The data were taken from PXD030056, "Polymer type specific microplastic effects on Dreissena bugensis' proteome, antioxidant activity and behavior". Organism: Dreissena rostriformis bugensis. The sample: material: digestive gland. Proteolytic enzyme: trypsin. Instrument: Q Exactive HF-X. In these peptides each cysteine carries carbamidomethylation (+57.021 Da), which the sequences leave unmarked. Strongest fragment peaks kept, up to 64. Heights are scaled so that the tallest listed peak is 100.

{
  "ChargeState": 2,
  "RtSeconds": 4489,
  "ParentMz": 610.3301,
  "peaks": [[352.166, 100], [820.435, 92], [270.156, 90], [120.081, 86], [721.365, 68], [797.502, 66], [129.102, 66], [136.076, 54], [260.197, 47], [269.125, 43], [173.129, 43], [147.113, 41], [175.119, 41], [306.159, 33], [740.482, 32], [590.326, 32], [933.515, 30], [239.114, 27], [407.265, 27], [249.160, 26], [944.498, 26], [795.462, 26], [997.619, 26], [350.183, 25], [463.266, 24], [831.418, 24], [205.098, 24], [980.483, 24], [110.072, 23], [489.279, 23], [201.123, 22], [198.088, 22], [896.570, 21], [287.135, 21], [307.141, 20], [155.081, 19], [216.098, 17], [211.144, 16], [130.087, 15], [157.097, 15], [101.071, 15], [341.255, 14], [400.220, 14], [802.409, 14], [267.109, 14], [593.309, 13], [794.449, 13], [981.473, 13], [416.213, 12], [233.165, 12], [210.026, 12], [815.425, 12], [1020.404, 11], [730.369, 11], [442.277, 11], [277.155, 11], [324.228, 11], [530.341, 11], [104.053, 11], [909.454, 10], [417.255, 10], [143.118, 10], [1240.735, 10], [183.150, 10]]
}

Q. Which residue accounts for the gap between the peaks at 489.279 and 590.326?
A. Measured gap 101.047 versus residue mass 101.048: a match to threonine (T).

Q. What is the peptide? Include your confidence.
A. GASAIVMTGGLSR (90%)

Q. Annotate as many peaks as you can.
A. 101.071 -> a2, 104.053 -> immonium M, 175.119 -> y1, 198.088 -> b3-18, 216.098 -> b3, 269.125 -> b4-18, 287.135 -> b4, 400.220 -> b5, 489.279 -> y5, 590.326 -> y6, 721.365 -> y7, 820.435 -> y8, 933.515 -> y9

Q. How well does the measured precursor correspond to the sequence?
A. Expected m/z 610.3268; deviation +5.4 ppm.

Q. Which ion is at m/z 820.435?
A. The ion y8 gives the peak at m/z 820.435; it corresponds to the last 8 residues (VMTGGLSR), charge 1+.

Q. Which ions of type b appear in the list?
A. b3, b4 and b5.

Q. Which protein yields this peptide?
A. Uncharacterized protein (DPMN_114153, A0A9D4KIX5, Dreissena polymorpha), residues 371 to 383; the same sequence is also encoded elsewhere (other genes: 1).